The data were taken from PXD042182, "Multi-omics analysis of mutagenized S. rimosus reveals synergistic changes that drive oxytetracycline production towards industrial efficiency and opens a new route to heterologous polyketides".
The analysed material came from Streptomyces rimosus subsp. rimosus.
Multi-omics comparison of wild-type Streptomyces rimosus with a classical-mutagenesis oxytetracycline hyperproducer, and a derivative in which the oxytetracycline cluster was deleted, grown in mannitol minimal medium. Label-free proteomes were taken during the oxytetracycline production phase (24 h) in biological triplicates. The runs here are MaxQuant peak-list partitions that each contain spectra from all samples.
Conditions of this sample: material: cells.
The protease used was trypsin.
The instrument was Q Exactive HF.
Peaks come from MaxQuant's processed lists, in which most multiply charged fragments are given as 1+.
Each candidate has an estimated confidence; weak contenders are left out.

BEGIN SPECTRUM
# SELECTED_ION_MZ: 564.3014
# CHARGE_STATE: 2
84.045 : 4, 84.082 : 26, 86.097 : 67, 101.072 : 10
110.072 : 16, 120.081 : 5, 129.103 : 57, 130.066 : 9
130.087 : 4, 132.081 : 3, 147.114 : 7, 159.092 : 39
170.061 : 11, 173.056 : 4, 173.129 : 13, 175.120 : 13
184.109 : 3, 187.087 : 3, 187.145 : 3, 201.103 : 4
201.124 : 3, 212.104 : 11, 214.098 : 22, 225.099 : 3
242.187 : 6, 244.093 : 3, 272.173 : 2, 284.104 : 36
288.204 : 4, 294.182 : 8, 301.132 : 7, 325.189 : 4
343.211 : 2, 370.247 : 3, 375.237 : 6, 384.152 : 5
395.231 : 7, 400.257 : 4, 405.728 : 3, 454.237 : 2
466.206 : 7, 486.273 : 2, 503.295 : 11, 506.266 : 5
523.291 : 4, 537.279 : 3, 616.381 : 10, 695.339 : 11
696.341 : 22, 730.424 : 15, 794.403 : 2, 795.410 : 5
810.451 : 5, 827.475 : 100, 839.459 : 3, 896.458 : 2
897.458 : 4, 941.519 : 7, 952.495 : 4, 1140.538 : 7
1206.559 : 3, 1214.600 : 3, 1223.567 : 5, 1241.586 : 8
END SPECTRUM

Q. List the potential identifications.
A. WNPNIQTVR
Match confidence: 99%
Other candidates: none

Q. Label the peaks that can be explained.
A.
  175.120 y1
  375.237 y3
  503.295 y4
  616.381 y5
  730.424 y6
  827.475 y7
  941.519 y8
  301.132 b2
  486.273 y4-NH3
  810.451 y7-NH3
  405.728 y7-NH3^2
  284.104 b2-NH3
  173.129 int. TV-CO
  184.109 int. NP-CO
  201.124 int. TV
  212.104 int. NP
  325.189 int. PNI
  84.045 imm(Q-NH3)
  86.097 imm(L/I)
  101.072 imm(Q)
  159.092 imm(W)

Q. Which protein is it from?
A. Large ribosomal subunit protein bL28 (rpmB1, A0ABY3YXL8), residues 29 to 37.

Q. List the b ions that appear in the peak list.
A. b2.

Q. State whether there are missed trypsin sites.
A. No missed cleavages.

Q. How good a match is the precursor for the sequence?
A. Using the theoretical m/z of 564.3014, one obtains an error of -0.1 ppm.